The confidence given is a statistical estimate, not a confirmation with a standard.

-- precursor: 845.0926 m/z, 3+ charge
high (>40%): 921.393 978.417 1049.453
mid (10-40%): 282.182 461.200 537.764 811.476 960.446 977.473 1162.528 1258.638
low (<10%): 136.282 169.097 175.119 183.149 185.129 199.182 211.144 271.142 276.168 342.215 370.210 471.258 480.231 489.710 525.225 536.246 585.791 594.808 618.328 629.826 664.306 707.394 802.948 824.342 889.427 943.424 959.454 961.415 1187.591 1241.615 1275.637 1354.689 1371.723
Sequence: VGNVTFSNSAPLALIAGPC[Carbamidomethyl]QMETR
Confidence: 99%
Modified residues: carbamidomethylation on C19; Formula: C108H177N31O35S2; Monoisotopic mass: 2532.2465 Da; Precursor error: +3.7 ppm; Bonds covered: 16 of 23; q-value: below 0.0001; Organism: Brucella abortus; Precursor neutral mass: 2532.256 Da; Residues the ladder does not order: V1-N3, S7-A10, P11-L12, M21-E22
Peak labels: 169.097 [internal AP], 175.119 [y1], 183.149 [internal PL-CO], 185.129 [internal LA], 211.144 [internal PL], 271.142 [b3], 276.168 [y2], 282.182 [internal APL], 342.215 [a4], 370.210 [b4], 461.200 [y7++], 471.258 [b5], 489.710 [y8++], 525.225 [y9++], 536.246 [y4], 618.328 [b6], 664.306 [y5], 824.342 [y6], 921.393 [y7], 959.454 [b10-H2O], 960.446 [b10-NH3], 977.473 [b10], 978.417 [y8], 1049.453 [y9], 1162.528 [y10], 1187.591 [b12], 1241.615 [b13-NH3], 1258.638 [b13], 1275.637 [y11], 1354.689 [b14-NH3], 1371.723 [b14]

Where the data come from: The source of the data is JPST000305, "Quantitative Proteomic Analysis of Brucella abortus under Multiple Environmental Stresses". Source organism: Brucella abortus. Digest: trypsin. The instrument used was Q Exactive.